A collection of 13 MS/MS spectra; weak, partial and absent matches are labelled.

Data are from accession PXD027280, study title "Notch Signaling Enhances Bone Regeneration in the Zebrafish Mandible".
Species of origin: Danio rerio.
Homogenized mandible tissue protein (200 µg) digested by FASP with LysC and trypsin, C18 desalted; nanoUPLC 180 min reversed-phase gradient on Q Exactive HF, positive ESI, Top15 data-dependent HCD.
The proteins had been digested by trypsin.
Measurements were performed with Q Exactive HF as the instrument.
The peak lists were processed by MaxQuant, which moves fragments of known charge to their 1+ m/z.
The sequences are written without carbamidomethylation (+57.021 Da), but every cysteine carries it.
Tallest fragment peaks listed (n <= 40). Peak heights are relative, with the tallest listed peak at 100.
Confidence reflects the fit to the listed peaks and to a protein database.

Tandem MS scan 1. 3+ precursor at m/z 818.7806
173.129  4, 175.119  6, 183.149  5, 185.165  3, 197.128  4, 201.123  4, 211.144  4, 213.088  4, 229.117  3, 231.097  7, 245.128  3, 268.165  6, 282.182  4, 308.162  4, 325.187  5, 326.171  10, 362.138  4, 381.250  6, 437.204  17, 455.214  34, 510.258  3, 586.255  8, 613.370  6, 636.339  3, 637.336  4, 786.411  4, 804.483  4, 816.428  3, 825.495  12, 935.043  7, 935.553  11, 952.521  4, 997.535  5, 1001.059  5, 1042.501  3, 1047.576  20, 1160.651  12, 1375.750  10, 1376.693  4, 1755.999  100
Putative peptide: [Gln->pyro-Glu]-QLTEMLPGILSQLGADSLTSLRK [90%]
Labelled peaks: internal LS-CO at 173.129; internal LP-CO at 183.149; a2 at 197.128; internal LS at 201.123; internal LP at 211.144; internal TE-H2O at 213.088; internal TE at 231.097; internal LPG at 268.165; b3-H2O at 308.162; b3 at 326.171; internal TEM at 362.138; internal LPGI at 381.250; b4-H2O at 437.204; b4 at 455.214; b5 at 586.255; y7 at 804.483; y18++ at 935.043; y18++ 13C at 935.553; y10 at 1047.576; y11 at 1160.651; y13 at 1375.750; y17 at 1755.999

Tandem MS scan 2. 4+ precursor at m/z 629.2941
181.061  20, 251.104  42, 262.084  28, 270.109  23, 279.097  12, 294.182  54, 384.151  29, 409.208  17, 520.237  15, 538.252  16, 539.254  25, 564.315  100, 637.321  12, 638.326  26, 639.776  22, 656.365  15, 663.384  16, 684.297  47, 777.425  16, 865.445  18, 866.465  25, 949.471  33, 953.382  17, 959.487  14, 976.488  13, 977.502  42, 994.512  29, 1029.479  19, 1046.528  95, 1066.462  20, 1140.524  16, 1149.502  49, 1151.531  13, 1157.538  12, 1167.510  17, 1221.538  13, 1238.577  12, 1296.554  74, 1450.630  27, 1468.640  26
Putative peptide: SVEM[Oxidation]HHESLTEATPGDNVGFNVK [90%]
Labelled peaks: internal PGD at 270.109; internal PGDN at 384.151; y5 at 564.315; b11-H2O++ at 639.776; y6 at 663.384; b12++ at 684.297; y7 at 777.425; y9 at 949.471; b8 at 953.382; y10 at 1046.528; b9 at 1066.462; b10-H2O at 1149.502; b10 at 1167.510; b11 at 1296.554; b13-H2O at 1450.630; b13 at 1468.640

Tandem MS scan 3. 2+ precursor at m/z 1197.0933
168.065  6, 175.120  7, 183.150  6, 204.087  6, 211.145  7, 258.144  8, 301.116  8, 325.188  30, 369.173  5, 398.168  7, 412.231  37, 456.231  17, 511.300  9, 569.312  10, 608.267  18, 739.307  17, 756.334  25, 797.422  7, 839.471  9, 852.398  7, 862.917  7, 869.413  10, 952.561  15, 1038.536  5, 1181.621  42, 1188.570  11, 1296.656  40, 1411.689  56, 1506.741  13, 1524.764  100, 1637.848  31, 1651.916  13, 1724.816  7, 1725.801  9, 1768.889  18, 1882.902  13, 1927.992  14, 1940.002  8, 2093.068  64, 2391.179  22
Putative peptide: DGQPLNMILDDGGDLTNLVHQK [99%]
Labelled peaks: internal PL-CO at 183.150; internal PL at 211.145; y2-NH3 at 258.144; b3 at 301.116; internal PLN at 325.188; b4 at 398.168; y3 at 412.231; internal PLNM at 456.231; y4 at 511.300; internal PLNMI at 569.312; b6-NH3 at 608.267; b7-NH3 at 739.307; b7 at 756.334; y7 at 839.471; b8-NH3 at 852.398; b8 at 869.413; y8 at 952.561; y19-NH3++ at 1038.536; y11 at 1181.621; precursor-NH3++ at 1188.570; y12 at 1296.656; y13 at 1411.689; y14-H2O at 1506.741; y14 at 1524.764; y15 at 1637.848; y16 at 1768.889; b18 at 1882.902; y19 at 2093.068

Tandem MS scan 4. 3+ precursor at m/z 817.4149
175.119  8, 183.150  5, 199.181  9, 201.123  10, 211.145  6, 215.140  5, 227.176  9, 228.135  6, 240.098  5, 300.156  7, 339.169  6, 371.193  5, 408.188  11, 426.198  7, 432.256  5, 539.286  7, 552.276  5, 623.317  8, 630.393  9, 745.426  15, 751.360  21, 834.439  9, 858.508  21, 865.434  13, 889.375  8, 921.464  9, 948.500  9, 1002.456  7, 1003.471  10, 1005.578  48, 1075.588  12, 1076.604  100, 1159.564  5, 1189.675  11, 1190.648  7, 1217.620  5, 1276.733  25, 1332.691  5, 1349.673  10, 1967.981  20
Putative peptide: DAIAAGIFNDLGSGSNIDVCVITK [60%]
Labelled peaks: b3 at 300.156; b4 at 371.193; y7 at 834.439; y13 at 1349.673

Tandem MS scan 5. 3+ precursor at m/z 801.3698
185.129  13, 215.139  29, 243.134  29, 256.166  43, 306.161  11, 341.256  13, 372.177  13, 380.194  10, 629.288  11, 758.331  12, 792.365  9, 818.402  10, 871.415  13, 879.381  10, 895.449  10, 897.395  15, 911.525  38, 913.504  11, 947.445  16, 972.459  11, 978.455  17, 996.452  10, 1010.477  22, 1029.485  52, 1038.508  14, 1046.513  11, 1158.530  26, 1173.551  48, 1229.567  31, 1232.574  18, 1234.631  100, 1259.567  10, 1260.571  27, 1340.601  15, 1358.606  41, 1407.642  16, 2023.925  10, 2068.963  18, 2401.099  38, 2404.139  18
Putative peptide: WFSTGDIGEVHPDGCLEIVDR [55%] / NDSGEENVPLDLTREPSENMR [5%]
More than one peptide fits the precursor and some of the fragments.
Labelled peaks under the best match: a2 at 306.161; y10 at 1173.551; b11 at 1229.567; y19 at 2068.963

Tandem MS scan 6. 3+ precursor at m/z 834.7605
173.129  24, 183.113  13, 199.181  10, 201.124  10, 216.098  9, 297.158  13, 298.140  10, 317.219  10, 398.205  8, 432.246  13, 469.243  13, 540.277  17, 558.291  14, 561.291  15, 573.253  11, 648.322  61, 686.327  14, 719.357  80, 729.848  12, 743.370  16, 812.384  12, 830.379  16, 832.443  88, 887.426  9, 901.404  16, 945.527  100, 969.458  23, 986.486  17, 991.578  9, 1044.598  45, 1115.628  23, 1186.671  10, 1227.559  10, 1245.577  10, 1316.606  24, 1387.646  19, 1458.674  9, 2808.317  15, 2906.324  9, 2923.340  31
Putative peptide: GGTVTAANASGVSDGAAAVIIASEDAVK [99%]
Labelled peaks: internal TV-CO at 173.129; internal TV-H2O at 183.113; internal TV at 201.124; b3 at 216.098; b4-H2O at 297.158; y3 at 317.219; b5-H2O at 398.205; y4 at 432.246; b6-H2O at 469.243; b7-H2O at 540.277; b7 at 558.291; y5 at 561.291; y6 at 648.322; y7 at 719.357; b9 at 743.370; b10-H2O at 812.384; y8 at 832.443; b11 at 887.426; y9 at 945.527; b12-NH3 at 969.458; b12 at 986.486; y10 at 1044.598; y11 at 1115.628; y12 at 1186.671; b15-H2O at 1227.559; b15 at 1245.577; b16 at 1316.606; b17 at 1387.646; b18 at 1458.674

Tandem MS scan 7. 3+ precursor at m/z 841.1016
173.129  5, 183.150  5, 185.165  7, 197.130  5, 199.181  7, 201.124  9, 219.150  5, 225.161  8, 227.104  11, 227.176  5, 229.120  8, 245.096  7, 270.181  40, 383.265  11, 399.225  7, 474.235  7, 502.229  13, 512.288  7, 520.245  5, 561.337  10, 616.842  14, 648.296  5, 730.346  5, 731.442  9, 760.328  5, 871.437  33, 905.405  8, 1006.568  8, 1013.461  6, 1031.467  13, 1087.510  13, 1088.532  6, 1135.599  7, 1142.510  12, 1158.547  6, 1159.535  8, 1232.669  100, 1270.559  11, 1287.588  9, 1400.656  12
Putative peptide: QDIYQEQLSAIPEFQGLGPLFK [90%]
Labelled peaks: internal LS-CO at 173.129; internal LS at 201.124; internal PE at 227.104; b4-H2O at 502.229; b4 at 520.245; y5 at 561.337; y11++ at 616.842; b5 at 648.296; y7 at 731.442; b6-NH3 at 760.328; b7 at 905.405; y9 at 1006.568; b9-H2O at 1087.510; y10 at 1135.599; b10-H2O at 1158.547; b10-NH3 at 1159.535; y11 at 1232.669

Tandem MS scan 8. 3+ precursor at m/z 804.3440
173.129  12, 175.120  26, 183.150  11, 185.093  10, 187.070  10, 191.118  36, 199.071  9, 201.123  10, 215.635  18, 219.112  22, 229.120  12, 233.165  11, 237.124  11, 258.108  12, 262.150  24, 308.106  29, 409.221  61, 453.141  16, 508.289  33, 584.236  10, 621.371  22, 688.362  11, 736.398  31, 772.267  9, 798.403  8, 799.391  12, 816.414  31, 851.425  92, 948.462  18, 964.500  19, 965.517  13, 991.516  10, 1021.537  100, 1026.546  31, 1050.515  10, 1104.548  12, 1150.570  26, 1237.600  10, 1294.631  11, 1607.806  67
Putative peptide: FCFEGMEESGSEGLDDLVFSR [99%]
Labelled peaks: y1 at 175.120; internal EG at 187.070; internal LD-CO at 201.123; internal LD at 229.120; y2 at 262.150; b2 at 308.106; y3 at 409.221; y4 at 508.289; y5 at 621.371; y6 at 736.398; b6 at 772.267; y7 at 851.425; y8 at 964.500; y9 at 1021.537; y10 at 1150.570; y11 at 1237.600; y12 at 1294.631

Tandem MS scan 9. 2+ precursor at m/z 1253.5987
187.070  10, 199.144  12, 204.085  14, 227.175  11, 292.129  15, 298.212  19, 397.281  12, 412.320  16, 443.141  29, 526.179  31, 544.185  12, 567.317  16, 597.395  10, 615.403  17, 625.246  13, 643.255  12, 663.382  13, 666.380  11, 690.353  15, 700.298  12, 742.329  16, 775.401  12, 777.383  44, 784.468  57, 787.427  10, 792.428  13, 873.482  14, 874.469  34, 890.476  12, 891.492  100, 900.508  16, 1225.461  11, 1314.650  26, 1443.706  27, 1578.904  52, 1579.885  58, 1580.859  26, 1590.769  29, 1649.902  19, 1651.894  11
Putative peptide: GPAPLNLEVPYYEFPDDDTVVVG [90%]
Labelled peaks: internal VVV at 298.212; internal PDDD at 443.141; internal PDDDT at 544.185; internal PDDDTV at 643.255; b7 at 663.382; internal PLNLEV at 666.380; internal PYYEF at 700.298; b8-NH3 at 775.401; b8 at 792.428; b9-H2O at 873.482; b9-NH3 at 874.469; b9 at 891.492; b12 at 1314.650; b13 at 1443.706; b14 at 1590.769

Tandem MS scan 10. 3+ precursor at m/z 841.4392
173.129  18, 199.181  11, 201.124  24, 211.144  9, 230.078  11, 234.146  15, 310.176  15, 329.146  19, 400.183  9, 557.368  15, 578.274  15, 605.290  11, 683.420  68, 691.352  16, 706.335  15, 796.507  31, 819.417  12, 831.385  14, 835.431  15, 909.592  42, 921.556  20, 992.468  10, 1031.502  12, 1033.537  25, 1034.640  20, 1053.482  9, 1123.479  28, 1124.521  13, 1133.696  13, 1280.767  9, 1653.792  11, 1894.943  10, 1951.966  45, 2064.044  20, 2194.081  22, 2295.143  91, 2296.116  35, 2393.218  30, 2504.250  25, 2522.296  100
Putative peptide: KVTELGEELSDEERNLLSVAYK [60%]
Labelled peaks: b2-NH3 at 211.144; y2 at 310.176; precursor-H2O+++ at 835.431; y16 at 1894.943; y17 at 1951.966; y19 at 2194.081; y20 at 2295.143; precursor at 2522.296

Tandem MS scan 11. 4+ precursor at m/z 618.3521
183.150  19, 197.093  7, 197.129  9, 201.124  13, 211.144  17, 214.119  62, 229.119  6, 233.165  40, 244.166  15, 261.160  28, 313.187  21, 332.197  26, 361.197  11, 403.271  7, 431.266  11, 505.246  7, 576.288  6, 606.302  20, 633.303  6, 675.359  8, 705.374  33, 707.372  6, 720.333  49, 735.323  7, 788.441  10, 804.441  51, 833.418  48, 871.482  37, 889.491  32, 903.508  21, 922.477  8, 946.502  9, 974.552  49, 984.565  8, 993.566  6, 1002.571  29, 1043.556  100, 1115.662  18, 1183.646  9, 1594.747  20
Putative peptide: VNVPVVGGHAGITIIPLISQCTPK [90%]
Labelled peaks: b2-NH3 at 197.093; b2 at 214.119; y2 at 244.166; b3 at 313.187; y4 at 505.246; y5 at 633.303; y6 at 720.333; y7 at 833.418; y17++ at 903.508; y8 at 946.502; y9 at 1043.556

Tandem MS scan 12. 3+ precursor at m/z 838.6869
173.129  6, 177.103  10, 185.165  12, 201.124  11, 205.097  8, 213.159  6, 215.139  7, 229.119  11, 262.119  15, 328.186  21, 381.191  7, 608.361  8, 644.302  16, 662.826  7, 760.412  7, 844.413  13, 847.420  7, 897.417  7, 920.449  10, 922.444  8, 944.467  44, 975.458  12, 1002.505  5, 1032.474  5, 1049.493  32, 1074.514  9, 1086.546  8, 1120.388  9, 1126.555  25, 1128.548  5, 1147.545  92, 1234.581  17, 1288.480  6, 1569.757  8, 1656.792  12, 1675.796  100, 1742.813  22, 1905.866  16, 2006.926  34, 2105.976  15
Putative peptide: NADM[Oxidation]SEEMQQDAVECATQALEK [30%] / NADMSEEM[Oxidation]QQDAVECATQALEK [25%]
Positional isomers that this scan does not fully resolve.
Labelled peaks under the best match: y7 at 760.412; y8 at 920.449; y9-NH3 at 1032.474; y9 at 1049.493

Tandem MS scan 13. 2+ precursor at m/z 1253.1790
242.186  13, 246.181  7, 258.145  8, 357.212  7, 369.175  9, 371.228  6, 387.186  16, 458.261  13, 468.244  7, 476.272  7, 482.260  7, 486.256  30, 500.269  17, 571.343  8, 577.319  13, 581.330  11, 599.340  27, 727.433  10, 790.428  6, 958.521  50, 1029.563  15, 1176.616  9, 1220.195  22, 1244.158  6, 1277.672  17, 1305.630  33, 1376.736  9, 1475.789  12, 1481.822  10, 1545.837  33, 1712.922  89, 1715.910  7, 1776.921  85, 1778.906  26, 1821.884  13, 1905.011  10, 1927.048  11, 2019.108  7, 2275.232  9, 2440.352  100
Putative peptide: VETGTLKAGMIVTFAPVNVTTEVK [55%]
Labelled peaks: y2 at 246.181; y3-H2O at 357.212; b4-H2O at 369.175; b4 at 387.186; y4-H2O at 458.261; y4 at 476.272; y5 at 577.319; y7 at 790.428